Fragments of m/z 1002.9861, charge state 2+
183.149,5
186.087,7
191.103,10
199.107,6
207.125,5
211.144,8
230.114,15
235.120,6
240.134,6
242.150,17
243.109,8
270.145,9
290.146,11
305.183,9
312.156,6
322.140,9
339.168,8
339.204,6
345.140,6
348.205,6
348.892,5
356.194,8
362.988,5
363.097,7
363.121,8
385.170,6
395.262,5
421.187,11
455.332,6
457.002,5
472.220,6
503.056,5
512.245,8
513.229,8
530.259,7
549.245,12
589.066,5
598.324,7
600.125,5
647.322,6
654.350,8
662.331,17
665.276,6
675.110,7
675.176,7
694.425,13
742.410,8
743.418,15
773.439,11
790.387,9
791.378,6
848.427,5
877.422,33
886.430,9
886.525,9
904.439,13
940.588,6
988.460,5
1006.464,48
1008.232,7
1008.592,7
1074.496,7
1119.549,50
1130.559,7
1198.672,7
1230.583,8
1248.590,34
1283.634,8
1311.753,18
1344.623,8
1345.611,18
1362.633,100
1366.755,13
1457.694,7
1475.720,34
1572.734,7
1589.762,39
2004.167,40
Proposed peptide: SSIQNLNELESQLQMDR
Confidence: 99%
Close rivals: none found
Formula: C81H137N25O32S
Monoisotopic mass: 2003.9582 Da
Mass error: -0.3 ppm
Cleavages seen: 12 of 16
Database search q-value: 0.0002
From protein: Structural maintenance of chromosomes protein 3 (SMC3, P47037)
Measured neutral mass: 2003.958 Da
Peak labels:
* 242.150 = internal IQ
* 243.109 = internal QN
* 270.145 = b3-H2O
* 290.146 = y2
* 345.140 = internal ESQ
* 356.194 = internal IQN
* 421.187 = y3
* 512.245 = b5-H2O
* 513.229 = b5-NH3
* 530.259 = b5
* 549.245 = y4
* 662.331 = y5
* 790.387 = y6
* 877.422 = y7
* 886.430 = b8
* 988.460 = y8-H2O
* 1006.464 = y8
* 1119.549 = y9
* 1230.583 = y10-H2O
* 1248.590 = y10
* 1344.623 = y11-H2O
* 1345.611 = y11-NH3
* 1362.633 = y11
* 1475.720 = y12
* 1572.734 = y13-NH3
* 1589.762 = y13

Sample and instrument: Source organism: Saccharomyces cerevisiae. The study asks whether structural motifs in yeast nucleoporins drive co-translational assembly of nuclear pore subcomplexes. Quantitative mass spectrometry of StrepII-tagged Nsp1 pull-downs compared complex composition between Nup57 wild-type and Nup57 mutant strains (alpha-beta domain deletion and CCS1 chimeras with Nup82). The sample: material: affinity pull-down eluate. The protein sample was treated with trypsin for digestion. Acquisition was done on Orbitrap Fusion Lumos. Processing: isotope clusters collapsed and converted to charge 1; other peaks left as measured.